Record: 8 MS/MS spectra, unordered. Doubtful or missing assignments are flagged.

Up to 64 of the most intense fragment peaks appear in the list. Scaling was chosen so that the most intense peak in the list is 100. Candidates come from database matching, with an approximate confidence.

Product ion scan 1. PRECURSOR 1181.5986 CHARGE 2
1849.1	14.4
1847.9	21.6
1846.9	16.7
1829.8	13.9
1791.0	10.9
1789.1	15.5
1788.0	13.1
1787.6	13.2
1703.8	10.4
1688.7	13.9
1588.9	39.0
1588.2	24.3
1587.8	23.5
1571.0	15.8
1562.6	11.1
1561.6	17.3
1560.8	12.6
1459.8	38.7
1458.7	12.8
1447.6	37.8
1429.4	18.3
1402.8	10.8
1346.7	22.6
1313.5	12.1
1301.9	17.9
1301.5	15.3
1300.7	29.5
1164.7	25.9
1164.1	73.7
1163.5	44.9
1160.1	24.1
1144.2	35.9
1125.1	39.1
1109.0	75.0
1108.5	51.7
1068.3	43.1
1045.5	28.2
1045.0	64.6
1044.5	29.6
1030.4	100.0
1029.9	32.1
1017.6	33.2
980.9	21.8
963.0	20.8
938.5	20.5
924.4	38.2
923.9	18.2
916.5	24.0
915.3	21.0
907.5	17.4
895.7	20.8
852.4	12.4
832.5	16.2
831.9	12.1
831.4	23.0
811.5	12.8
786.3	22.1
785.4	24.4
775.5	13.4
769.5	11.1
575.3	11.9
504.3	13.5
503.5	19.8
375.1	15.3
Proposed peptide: TSDVIGSDEGTHFTLQVKDK[+57.0215]K
Confidence in the match: speculative, 35%
Other candidates: TSDVIGSDEGTHFTLQVK[+57.0215]DKK (speculative, 35%)
Identified fragments (first sequence):
1849.1	14.4 n/a
1847.9	21.6 y16 M+1
1846.9	16.7 y16
1829.8	13.9 n/a
1791.0	10.9 n/a
1789.1	15.5 n/a
1788.0	13.1 n/a
1787.6	13.2 b17
1703.8	10.4 n/a
1688.7	13.9 b16
1588.9	39.0 n/a
1588.2	24.3 n/a
1587.8	23.5 y13
1571.0	15.8 n/a
1562.6	11.1 n/a
1561.6	17.3 n/a
1560.8	12.6 b15
1459.8	38.7 n/a
1458.7	12.8 y12
1447.6	37.8 b14
1429.4	18.3 n/a
1402.8	10.8 n/a
1346.7	22.6 b13
1313.5	12.1 n/a
1301.9	17.9 n/a
1301.5	15.3 n/a
1300.7	29.5 y10
1164.7	25.9 n/a
1164.1	73.7 n/a
1163.5	44.9 y9
1160.1	24.1 n/a
1144.2	35.9 n/a
1125.1	39.1 n/a
1109.0	75.0 b20++
1108.5	51.7 n/a
1068.3	43.1 n/a
1045.5	28.2 n/a
1045.0	64.6 n/a
1044.5	29.6 b11-H2O
1030.4	100.0 y18++
1029.9	32.1 n/a
1017.6	33.2 n/a
980.9	21.8 n/a
963.0	20.8 n/a
938.5	20.5 n/a
924.4	38.2 y16++
923.9	18.2 n/a
916.5	24.0 n/a
915.3	21.0 n/a
907.5	17.4 n/a
895.7	20.8 y15++
852.4	12.4 n/a
832.5	16.2 n/a
831.9	12.1 n/a
831.4	23.0 n/a
811.5	12.8 n/a
786.3	22.1 n/a
785.4	24.4 y6-NH3 or y13-H2O++
775.5	13.4 b8
769.5	11.1 n/a
575.3	11.9 y4
504.3	13.5 n/a
503.5	19.8 n/a
375.1	15.3 a4

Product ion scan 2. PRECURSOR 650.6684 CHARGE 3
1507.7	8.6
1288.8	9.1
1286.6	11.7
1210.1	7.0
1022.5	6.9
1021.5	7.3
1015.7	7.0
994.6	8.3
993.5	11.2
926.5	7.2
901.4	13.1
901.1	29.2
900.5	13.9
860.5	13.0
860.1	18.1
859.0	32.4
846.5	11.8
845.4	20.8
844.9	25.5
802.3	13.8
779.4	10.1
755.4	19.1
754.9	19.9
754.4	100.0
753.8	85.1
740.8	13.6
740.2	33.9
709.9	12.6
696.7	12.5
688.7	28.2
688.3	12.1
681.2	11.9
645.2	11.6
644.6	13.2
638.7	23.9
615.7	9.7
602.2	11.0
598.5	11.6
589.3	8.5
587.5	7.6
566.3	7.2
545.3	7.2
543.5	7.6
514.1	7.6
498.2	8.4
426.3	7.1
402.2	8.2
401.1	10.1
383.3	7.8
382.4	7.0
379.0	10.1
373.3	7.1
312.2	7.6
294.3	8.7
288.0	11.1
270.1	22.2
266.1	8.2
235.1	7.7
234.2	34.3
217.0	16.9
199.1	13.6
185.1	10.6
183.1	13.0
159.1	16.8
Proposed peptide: ASELLHQFGVH[+57.0215]VMPLTN
Confidence in the match: fair, 65%
Identified fragments:
1507.7	8.6 n/a
1288.8	9.1 n/a
1286.6	11.7 n/a
1210.1	7.0 n/a
1022.5	6.9 n/a
1021.5	7.3 n/a
1015.7	7.0 n/a
994.6	8.3 n/a
993.5	11.2 n/a
926.5	7.2 b8
901.4	13.1 n/a
901.1	29.2 n/a
900.5	13.9 b16-H2O++
860.5	13.0 n/a
860.1	18.1 n/a
859.0	32.4 b15++
846.5	11.8 n/a
845.4	20.8 n/a
844.9	25.5 n/a
802.3	13.8 b14++
779.4	10.1 b7
755.4	19.1 n/a
754.9	19.9 n/a
754.4	100.0 n/a
753.8	85.1 b13++
740.8	13.6 n/a
740.2	33.9 n/a
709.9	12.6 y12-H2O++
696.7	12.5 n/a
688.7	28.2 b12++
688.3	12.1 n/a
681.2	11.9 n/a
645.2	11.6 n/a
644.6	13.2 n/a
638.7	23.9 b11++
615.7	9.7 n/a
602.2	11.0 n/a
598.5	11.6 n/a
589.3	8.5 n/a
587.5	7.6 n/a
566.3	7.2 n/a
545.3	7.2 n/a
543.5	7.6 n/a
514.1	7.6 b5
498.2	8.4 n/a
426.3	7.1 n/a
402.2	8.2 n/a
401.1	10.1 b4
383.3	7.8 b4-H2O
382.4	7.0 n/a
379.0	10.1 n/a
373.3	7.1 a4
312.2	7.6 n/a
294.3	8.7 n/a
288.0	11.1 b3
270.1	22.2 b3-H2O
266.1	8.2 n/a
235.1	7.7 n/a
234.2	34.3 y2
217.0	16.9 y2-NH3
199.1	13.6 n/a
185.1	10.6 n/a
183.1	13.0 n/a
159.1	16.8 b2

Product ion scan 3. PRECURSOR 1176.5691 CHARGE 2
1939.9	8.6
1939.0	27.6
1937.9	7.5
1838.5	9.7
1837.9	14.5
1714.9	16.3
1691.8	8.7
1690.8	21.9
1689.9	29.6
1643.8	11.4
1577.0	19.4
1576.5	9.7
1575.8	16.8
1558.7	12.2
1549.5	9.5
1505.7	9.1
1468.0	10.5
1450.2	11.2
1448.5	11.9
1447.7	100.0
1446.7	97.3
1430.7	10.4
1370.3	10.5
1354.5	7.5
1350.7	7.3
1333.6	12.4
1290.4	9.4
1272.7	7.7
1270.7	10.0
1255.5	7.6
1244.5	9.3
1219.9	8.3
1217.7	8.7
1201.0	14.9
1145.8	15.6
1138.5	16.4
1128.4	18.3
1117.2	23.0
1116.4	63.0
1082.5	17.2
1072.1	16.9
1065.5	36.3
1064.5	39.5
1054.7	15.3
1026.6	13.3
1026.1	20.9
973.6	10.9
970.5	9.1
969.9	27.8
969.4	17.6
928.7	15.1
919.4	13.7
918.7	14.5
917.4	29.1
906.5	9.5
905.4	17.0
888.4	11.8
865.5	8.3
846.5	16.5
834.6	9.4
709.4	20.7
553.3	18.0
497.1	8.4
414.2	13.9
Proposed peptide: NWITFNEPWVFAHAGYDVGK at M+1
Confidence in the match: firm, 98%
Elemental formula: C113H151N27O29
Calculated monoisotopic mass: 2350.1171 Da
Bonds covered: 9 of 19
Identified fragments:
1939.9	8.6 n/a
1939.0	27.6 n/a
1937.9	7.5 y17
1838.5	9.7 n/a
1837.9	14.5 n/a
1714.9	16.3 n/a
1691.8	8.7 n/a
1690.8	21.9 y15 M+1
1689.9	29.6 y15
1643.8	11.4 n/a
1577.0	19.4 n/a
1576.5	9.7 n/a
1575.8	16.8 y14
1558.7	12.2 y14-NH3
1549.5	9.5 n/a
1505.7	9.1 b12
1468.0	10.5 n/a
1450.2	11.2 n/a
1448.5	11.9 n/a
1447.7	100.0 y13 M+1
1446.7	97.3 y13
1430.7	10.4 n/a
1370.3	10.5 n/a
1354.5	7.5 n/a
1350.7	7.3 n/a
1333.6	12.4 n/a
1290.4	9.4 n/a
1272.7	7.7 n/a
1270.7	10.0 b10-NH3
1255.5	7.6 n/a
1244.5	9.3 n/a
1219.9	8.3 n/a
1217.7	8.7 n/a
1201.0	14.9 n/a
1145.8	15.6 n/a
1138.5	16.4 n/a
1128.4	18.3 n/a
1117.2	23.0 n/a
1116.4	63.0 n/a
1082.5	17.2 n/a
1072.1	16.9 n/a
1065.5	36.3 n/a
1064.5	39.5 y10
1054.7	15.3 n/a
1026.6	13.3 n/a
1026.1	20.9 y18++
973.6	10.9 n/a
970.5	9.1 n/a
969.9	27.8 n/a
969.4	17.6 y17++
928.7	15.1 n/a
919.4	13.7 n/a
918.7	14.5 n/a
917.4	29.1 y9
906.5	9.5 b7 M+1
905.4	17.0 b7
888.4	11.8 b7-NH3
865.5	8.3 n/a
846.5	16.5 y8
834.6	9.4 n/a
709.4	20.7 y7
553.3	18.0 n/a
497.1	8.4 b4-H2O
414.2	13.9 b3

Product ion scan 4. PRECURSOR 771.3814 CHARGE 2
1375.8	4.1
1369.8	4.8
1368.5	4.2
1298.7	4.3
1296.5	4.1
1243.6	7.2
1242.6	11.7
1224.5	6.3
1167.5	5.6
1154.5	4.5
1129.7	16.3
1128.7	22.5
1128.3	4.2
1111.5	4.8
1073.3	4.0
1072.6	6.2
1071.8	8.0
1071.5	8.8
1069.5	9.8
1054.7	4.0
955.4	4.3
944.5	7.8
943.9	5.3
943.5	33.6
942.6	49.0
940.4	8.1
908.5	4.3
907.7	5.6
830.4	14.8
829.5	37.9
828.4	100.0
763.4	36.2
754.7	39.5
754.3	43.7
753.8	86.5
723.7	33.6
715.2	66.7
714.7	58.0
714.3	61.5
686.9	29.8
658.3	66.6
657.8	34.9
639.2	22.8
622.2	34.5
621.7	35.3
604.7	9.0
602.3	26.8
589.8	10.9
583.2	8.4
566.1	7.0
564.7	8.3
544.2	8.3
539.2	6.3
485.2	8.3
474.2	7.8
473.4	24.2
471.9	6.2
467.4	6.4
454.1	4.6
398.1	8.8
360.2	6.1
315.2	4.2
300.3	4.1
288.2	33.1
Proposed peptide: VAENGENPEELK[+57.0215]R
Confidence in the match: fair, 70%
Identified fragments:
1375.8	4.1 n/a
1369.8	4.8 n/a
1368.5	4.2 n/a
1298.7	4.3 n/a
1296.5	4.1 n/a
1243.6	7.2 y10 M+1
1242.6	11.7 y10
1224.5	6.3 y10-H2O
1167.5	5.6 n/a
1154.5	4.5 a11
1129.7	16.3 y9 M+1
1128.7	22.5 y9
1128.3	4.2 n/a
1111.5	4.8 y9-NH3
1073.3	4.0 n/a
1072.6	6.2 n/a
1071.8	8.0 n/a
1071.5	8.8 y8
1069.5	9.8 b10
1054.7	4.0 y8-NH3
955.4	4.3 n/a
944.5	7.8 n/a
943.9	5.3 n/a
943.5	33.6 y7 M+1
942.6	49.0 y7
940.4	8.1 b9
908.5	4.3 n/a
907.7	5.6 n/a
830.4	14.8 n/a
829.5	37.9 y6 M+1
828.4	100.0 y6
763.4	36.2 precursor-NH3++
754.7	39.5 n/a
754.3	43.7 n/a
753.8	86.5 n/a
723.7	33.6 n/a
715.2	66.7 n/a
714.7	58.0 n/a
714.3	61.5 b7
686.9	29.8 n/a
658.3	66.6 n/a
657.8	34.9 n/a
639.2	22.8 n/a
622.2	34.5 n/a
621.7	35.3 y10++
604.7	9.0 n/a
602.3	26.8 y4
589.8	10.9 n/a
583.2	8.4 b6-NH3
566.1	7.0 n/a
564.7	8.3 y9++
544.2	8.3 n/a
539.2	6.3 n/a
485.2	8.3 n/a
474.2	7.8 y3 M+1
473.4	24.2 y3
471.9	6.2 y7++
467.4	6.4 n/a
454.1	4.6 b5-NH3
398.1	8.8 n/a
360.2	6.1 y2
315.2	4.2 n/a
300.3	4.1 b3
288.2	33.1 n/a

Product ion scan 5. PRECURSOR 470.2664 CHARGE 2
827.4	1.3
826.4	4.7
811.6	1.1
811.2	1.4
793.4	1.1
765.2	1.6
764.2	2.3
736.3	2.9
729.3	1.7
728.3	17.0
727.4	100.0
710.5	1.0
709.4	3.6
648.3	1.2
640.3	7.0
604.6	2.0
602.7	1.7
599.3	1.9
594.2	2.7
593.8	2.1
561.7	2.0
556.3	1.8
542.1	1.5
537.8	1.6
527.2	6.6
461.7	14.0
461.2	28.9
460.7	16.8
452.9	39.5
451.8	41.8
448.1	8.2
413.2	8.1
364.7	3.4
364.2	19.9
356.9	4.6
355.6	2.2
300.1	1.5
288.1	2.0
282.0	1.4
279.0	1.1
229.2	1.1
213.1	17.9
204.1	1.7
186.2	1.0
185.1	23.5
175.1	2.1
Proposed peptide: IVSLEH[+57.0215]GK
Confidence in the match: tentative, 45%
Other candidates: IVSLE[+57.0215]HGK (speculative, 30%)
Identified fragments (first sequence):
827.4	1.3 y7 M+1
826.4	4.7 y7
811.6	1.1 n/a
811.2	1.4 n/a
793.4	1.1 b7
765.2	1.6 n/a
764.2	2.3 n/a
736.3	2.9 b6
729.3	1.7 n/a
728.3	17.0 y6 M+1
727.4	100.0 y6
710.5	1.0 y6-H2O M+1
709.4	3.6 y6-H2O
648.3	1.2 n/a
640.3	7.0 y5
604.6	2.0 n/a
602.7	1.7 n/a
599.3	1.9 n/a
594.2	2.7 n/a
593.8	2.1 n/a
561.7	2.0 n/a
556.3	1.8 n/a
542.1	1.5 n/a
537.8	1.6 n/a
527.2	6.6 y4
461.7	14.0 n/a
461.2	28.9 precursor-H2O++
460.7	16.8 n/a
452.9	39.5 n/a
451.8	41.8 n/a
448.1	8.2 n/a
413.2	8.1 b4
364.7	3.4 n/a
364.2	19.9 y6++
356.9	4.6 n/a
355.6	2.2 n/a
300.1	1.5 n/a
288.1	2.0 n/a
282.0	1.4 n/a
279.0	1.1 n/a
229.2	1.1 n/a
213.1	17.9 b2
204.1	1.7 n/a
186.2	1.0 n/a
185.1	23.5 a2
175.1	2.1 n/a

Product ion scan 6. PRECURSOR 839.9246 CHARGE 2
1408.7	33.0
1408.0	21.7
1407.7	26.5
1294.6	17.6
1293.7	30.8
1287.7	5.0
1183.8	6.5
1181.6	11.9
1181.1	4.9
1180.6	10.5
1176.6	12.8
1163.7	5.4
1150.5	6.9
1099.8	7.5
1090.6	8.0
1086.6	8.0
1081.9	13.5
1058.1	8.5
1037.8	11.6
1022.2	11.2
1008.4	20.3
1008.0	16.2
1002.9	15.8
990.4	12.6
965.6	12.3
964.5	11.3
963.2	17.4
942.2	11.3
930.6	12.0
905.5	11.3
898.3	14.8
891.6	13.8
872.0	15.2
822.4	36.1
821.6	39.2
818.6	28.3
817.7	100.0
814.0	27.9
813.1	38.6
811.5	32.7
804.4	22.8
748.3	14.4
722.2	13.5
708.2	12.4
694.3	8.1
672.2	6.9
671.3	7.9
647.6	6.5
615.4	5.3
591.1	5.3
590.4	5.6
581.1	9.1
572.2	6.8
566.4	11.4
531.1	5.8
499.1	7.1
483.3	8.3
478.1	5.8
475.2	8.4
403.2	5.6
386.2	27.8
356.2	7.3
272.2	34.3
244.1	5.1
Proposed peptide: [+26.0157]-SELFSVTENFLNPR
Confidence in the match: good, 85%
Calculated monoisotopic mass: 1677.8362 Da
Bonds covered: 7 of 13
Species: Arabidopsis thaliana
Identified fragments:
1408.7	33.0 n/a
1408.0	21.7 n/a
1407.7	26.5 b12
1294.6	17.6 b11 M+1
1293.7	30.8 b11
1287.7	5.0 n/a
1183.8	6.5 n/a
1181.6	11.9 n/a
1181.1	4.9 n/a
1180.6	10.5 b10
1176.6	12.8 y10
1163.7	5.4 n/a
1150.5	6.9 n/a
1099.8	7.5 n/a
1090.6	8.0 n/a
1086.6	8.0 n/a
1081.9	13.5 n/a
1058.1	8.5 n/a
1037.8	11.6 n/a
1022.2	11.2 n/a
1008.4	20.3 n/a
1008.0	16.2 n/a
1002.9	15.8 n/a
990.4	12.6 y8
965.6	12.3 n/a
964.5	11.3 n/a
963.2	17.4 n/a
942.2	11.3 n/a
930.6	12.0 n/a
905.5	11.3 n/a
898.3	14.8 n/a
891.6	13.8 n/a
872.0	15.2 n/a
822.4	36.1 n/a
821.6	39.2 n/a
818.6	28.3 n/a
817.7	100.0 n/a
814.0	27.9 n/a
813.1	38.6 n/a
811.5	32.7 n/a
804.4	22.8 n/a
748.3	14.4 n/a
722.2	13.5 n/a
708.2	12.4 n/a
694.3	8.1 n/a
672.2	6.9 n/a
671.3	7.9 b6-H2O
647.6	6.5 n/a
615.4	5.3 n/a
591.1	5.3 n/a
590.4	5.6 b5
581.1	9.1 n/a
572.2	6.8 b5-H2O
566.4	11.4 n/a
531.1	5.8 n/a
499.1	7.1 n/a
483.3	8.3 n/a
478.1	5.8 n/a
475.2	8.4 a4
403.2	5.6 n/a
386.2	27.8 y3
356.2	7.3 b3
272.2	34.3 y2
244.1	5.1 n/a

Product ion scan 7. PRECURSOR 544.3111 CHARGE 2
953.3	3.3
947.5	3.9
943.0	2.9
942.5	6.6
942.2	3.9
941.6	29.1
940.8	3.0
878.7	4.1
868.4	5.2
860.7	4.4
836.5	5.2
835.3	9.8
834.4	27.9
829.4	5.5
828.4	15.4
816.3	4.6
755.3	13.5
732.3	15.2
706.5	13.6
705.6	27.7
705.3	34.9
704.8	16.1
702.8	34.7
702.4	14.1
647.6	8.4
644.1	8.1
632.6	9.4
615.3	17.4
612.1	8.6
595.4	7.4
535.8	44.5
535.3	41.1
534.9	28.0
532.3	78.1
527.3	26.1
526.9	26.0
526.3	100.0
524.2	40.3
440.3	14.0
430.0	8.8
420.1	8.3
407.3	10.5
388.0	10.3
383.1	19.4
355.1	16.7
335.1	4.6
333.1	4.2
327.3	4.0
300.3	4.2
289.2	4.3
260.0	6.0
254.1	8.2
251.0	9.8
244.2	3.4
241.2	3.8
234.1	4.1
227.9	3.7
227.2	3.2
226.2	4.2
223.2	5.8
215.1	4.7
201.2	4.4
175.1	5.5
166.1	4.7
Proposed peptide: [+26.0157]-GGLEGIQFIK
Confidence in the match: good, 90%
Calculated monoisotopic mass: 1086.6073 Da
Bonds covered: 7 of 9
Identified fragments:
953.3	3.3 n/a
947.5	3.9 y8
943.0	2.9 n/a
942.5	6.6 n/a
942.2	3.9 n/a
941.6	29.1 b9
940.8	3.0 n/a
878.7	4.1 n/a
868.4	5.2 n/a
860.7	4.4 n/a
836.5	5.2 n/a
835.3	9.8 y7 M+1
834.4	27.9 y7
829.4	5.5 b8 M+1
828.4	15.4 b8
816.3	4.6 y7-H2O
755.3	13.5 n/a
732.3	15.2 n/a
706.5	13.6 n/a
705.6	27.7 n/a
705.3	34.9 y6
704.8	16.1 n/a
702.8	34.7 n/a
702.4	14.1 n/a
647.6	8.4 n/a
644.1	8.1 n/a
632.6	9.4 n/a
615.3	17.4 n/a
612.1	8.6 n/a
595.4	7.4 n/a
535.8	44.5 n/a
535.3	41.1 n/a
534.9	28.0 n/a
532.3	78.1 n/a
527.3	26.1 n/a
526.9	26.0 n/a
526.3	100.0 n/a
524.2	40.3 n/a
440.3	14.0 b5
430.0	8.8 n/a
420.1	8.3 n/a
407.3	10.5 y3
388.0	10.3 n/a
383.1	19.4 b4
355.1	16.7 a4
335.1	4.6 n/a
333.1	4.2 n/a
327.3	4.0 n/a
300.3	4.2 n/a
289.2	4.3 n/a
260.0	6.0 y2
254.1	8.2 b3
251.0	9.8 n/a
244.2	3.4 n/a
241.2	3.8 n/a
234.1	4.1 n/a
227.9	3.7 n/a
227.2	3.2 n/a
226.2	4.2 a3
223.2	5.8 n/a
215.1	4.7 n/a
201.2	4.4 n/a
175.1	5.5 n/a
166.1	4.7 n/a

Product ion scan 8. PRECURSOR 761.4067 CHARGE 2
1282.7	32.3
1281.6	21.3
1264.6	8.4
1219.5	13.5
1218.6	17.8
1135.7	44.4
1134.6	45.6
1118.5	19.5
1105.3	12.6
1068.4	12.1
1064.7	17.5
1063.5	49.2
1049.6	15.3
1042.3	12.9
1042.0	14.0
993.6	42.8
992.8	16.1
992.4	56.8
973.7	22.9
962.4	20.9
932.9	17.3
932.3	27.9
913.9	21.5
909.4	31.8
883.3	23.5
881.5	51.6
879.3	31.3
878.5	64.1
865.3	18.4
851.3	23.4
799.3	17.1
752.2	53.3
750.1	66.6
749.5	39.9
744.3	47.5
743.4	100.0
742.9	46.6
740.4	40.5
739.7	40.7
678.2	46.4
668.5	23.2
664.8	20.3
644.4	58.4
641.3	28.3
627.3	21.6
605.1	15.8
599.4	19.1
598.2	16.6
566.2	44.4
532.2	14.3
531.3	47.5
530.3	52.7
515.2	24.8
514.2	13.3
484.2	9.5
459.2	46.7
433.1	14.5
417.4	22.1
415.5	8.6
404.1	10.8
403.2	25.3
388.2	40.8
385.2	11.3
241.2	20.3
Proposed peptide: [+26.0157]-TLFAANLSFNIER
Confidence in the match: good, 85%
Calculated monoisotopic mass: 1520.7987 Da
Bonds covered: 7 of 12
Identified fragments:
1282.7	32.3 n/a
1281.6	21.3 y11
1264.6	8.4 y11-NH3
1219.5	13.5 b11 M+1
1218.6	17.8 b11
1135.7	44.4 n/a
1134.6	45.6 y10
1118.5	19.5 n/a
1105.3	12.6 n/a
1068.4	12.1 n/a
1064.7	17.5 y9 M+1
1063.5	49.2 y9
1049.6	15.3 n/a
1042.3	12.9 n/a
1042.0	14.0 n/a
993.6	42.8 n/a
992.8	16.1 n/a
992.4	56.8 y8
973.7	22.9 n/a
962.4	20.9 n/a
932.9	17.3 n/a
932.3	27.9 n/a
913.9	21.5 n/a
909.4	31.8 n/a
883.3	23.5 n/a
881.5	51.6 n/a
879.3	31.3 n/a
878.5	64.1 y7
865.3	18.4 n/a
851.3	23.4 n/a
799.3	17.1 n/a
752.2	53.3 precursor-H2O++
750.1	66.6 n/a
749.5	39.9 n/a
744.3	47.5 n/a
743.4	100.0 n/a
742.9	46.6 n/a
740.4	40.5 b7-NH3
739.7	40.7 n/a
678.2	46.4 y5
668.5	23.2 n/a
664.8	20.3 n/a
644.4	58.4 b6
641.3	28.3 y11++
627.3	21.6 b6-NH3
605.1	15.8 n/a
599.4	19.1 n/a
598.2	16.6 n/a
566.2	44.4 n/a
532.2	14.3 n/a
531.3	47.5 n/a
530.3	52.7 b5
515.2	24.8 n/a
514.2	13.3 y4-NH3
484.2	9.5 n/a
459.2	46.7 b4
433.1	14.5 n/a
417.4	22.1 n/a
415.5	8.6 n/a
404.1	10.8 n/a
403.2	25.3 n/a
388.2	40.8 b3
385.2	11.3 n/a
241.2	20.3 b2

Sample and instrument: This one is from Arabidopsis thaliana. The study examines how TTL3 and related TTL family members in Arabidopsis control lateral root formation, brassinosteroid response and cell wall properties. For proteomics, TTL3-GFP complexes were immunoprecipitated from seedlings and compared with free GFP controls to identify interacting proteins. The protease here was trypsin. Data acquired on Orbitrap Fusion. Fragments were measured at unit resolution, so match them within 0.5 m/z.